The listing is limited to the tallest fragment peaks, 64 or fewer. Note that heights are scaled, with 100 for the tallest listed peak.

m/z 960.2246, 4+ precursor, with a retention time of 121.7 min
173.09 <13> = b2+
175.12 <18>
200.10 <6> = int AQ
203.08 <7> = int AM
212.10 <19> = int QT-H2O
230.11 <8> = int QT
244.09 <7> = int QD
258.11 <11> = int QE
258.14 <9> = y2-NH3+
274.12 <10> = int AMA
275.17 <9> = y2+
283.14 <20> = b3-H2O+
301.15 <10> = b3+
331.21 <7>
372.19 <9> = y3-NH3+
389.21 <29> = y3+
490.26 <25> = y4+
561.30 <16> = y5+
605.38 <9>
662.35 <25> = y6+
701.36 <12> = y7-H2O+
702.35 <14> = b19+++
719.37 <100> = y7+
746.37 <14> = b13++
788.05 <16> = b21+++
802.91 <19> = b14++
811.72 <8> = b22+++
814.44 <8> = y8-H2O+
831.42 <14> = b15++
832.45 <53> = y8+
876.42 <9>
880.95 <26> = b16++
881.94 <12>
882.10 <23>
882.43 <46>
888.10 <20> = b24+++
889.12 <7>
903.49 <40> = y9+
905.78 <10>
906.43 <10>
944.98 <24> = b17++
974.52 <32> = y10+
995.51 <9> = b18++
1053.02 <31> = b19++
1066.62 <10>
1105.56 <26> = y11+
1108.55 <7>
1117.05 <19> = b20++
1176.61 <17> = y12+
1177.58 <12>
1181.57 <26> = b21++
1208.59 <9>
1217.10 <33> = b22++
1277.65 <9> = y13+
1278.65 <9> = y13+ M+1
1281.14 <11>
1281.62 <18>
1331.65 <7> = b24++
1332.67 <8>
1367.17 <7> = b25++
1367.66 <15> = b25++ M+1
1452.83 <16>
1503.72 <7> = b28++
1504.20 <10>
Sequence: TAQQQDVAHRINEIGVQTDQEAQTAMAAIGTATNQK [secure, 99%]
Chemical formula: C157H261N51O59S
Precursor error: -0.5 ppm
Intensity explained: 77%
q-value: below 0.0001
Source protein: Uncharacterized protein (SPO3325, Q5LN87)
Protein positions: 277-312
Observed mass: 3836.869 Da
Residues whose order the peaks leave open: T1-A2, Q4-E13, Q35-K36

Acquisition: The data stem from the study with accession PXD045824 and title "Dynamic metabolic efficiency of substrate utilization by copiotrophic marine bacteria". Species listed for the study: Alteromonas macleodii and Ruegeria pomeroyi DSS-3. Digestion: trypsin. Run on Orbitrap Fusion.